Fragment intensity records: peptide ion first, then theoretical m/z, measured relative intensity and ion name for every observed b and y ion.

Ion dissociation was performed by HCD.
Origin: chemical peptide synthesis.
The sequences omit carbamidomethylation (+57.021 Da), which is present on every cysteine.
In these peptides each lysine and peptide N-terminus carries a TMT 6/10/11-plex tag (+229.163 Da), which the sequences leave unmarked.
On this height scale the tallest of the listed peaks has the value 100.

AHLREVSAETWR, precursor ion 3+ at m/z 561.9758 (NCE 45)
175.119[100%] [y1], 219.637[14%] [b2 2+], 276.179[2%] [b3 2+]
301.207[54%] [b1], 354.229[13%] [b4 2+], 361.198[16%] [y2]
418.751[10%] [b5 2+], 438.266[90%] [b2], 462.246[33%] [y3]
468.285[5%] [b6 2+], 511.801[18%] [b7 2+], 547.319[19%] [b8 2+]
551.350[18%] [b3], 567.289[1%] [y9 2+], 591.289[9%] [y4]
611.841[27%] [b9 2+], 623.831[5%] [y10 2+], 662.326[17%] [y5]
692.360[3%] [y11 2+], 749.358[42%] [y6], 755.404[5%] [b11 2+]
836.494[3%] [b5], 848.426[24%] [y7], 977.469[22%] [y8]
1222.674[4%] [b9]

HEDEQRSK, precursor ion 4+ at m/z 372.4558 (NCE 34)
184.118[47%] [b1 2+], 248.639[15%] [b2 2+], 306.153[42%] [b3 2+]
310.208[12%] [y3 2+], 342.172[9%] [b6 3+], 367.229[81%] [b1]
370.674[7%] [b4 2+], 371.182[12%] [b7 3+], 374.237[72%] [y4 2+]
376.276[20%] [y1], 434.704[5%] [b5 2+], 438.759[59%] [y5 2+]
463.308[27%] [y2], 496.272[100%] [b2], 560.793[52%] [y7 2+]
611.299[9%] [b3], 740.341[6%] [b4]

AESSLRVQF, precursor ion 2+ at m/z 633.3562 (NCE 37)
166.086[12%] [y1], 294.145[12%] [y2], 301.207[26%] [b1]
393.213[3%] [y3], 430.250[37%] [b2], 437.253[83%] [b6 2+]
486.787[13%] [b7 2+], 517.282[24%] [b3], 549.314[7%] [y4]
550.817[43%] [b8 2+], 604.314[100%] [b4], 662.398[9%] [y5]
717.398[42%] [b5], 749.430[11%] [y6], 836.462[51%] [y7]
873.499[1%] [b6], 965.505[33%] [y8]

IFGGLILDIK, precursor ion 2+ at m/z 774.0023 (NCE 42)
343.254[92%] [b1], 376.276[74%] [y1], 489.360[100%] [y2]
490.323[31%] [b2], 547.344[20%] [b3], 604.366[78%] [b4]
717.450[100%] [b5], 830.555[56%] [y5], 943.618[18%] [b7]
1000.660[6%] [y7], 1057.682[18%] [y8], 1058.645[55%] [b8]
1171.729[5%] [b9], 1204.750[20%] [y9]

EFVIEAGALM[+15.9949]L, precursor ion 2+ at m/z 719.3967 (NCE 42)
132.102[2%] [y1], 279.137[29%] [y2], 359.213[28%] [b1]
392.221[4%] [y3], 506.281[52%] [b2], 605.350[100%] [b3]
718.434[66%] [b4], 847.476[56%] [b5], 918.513[18%] [b6]
975.535[44%] [b7], 1046.572[20%] [b8], 1159.656[1%] [b9]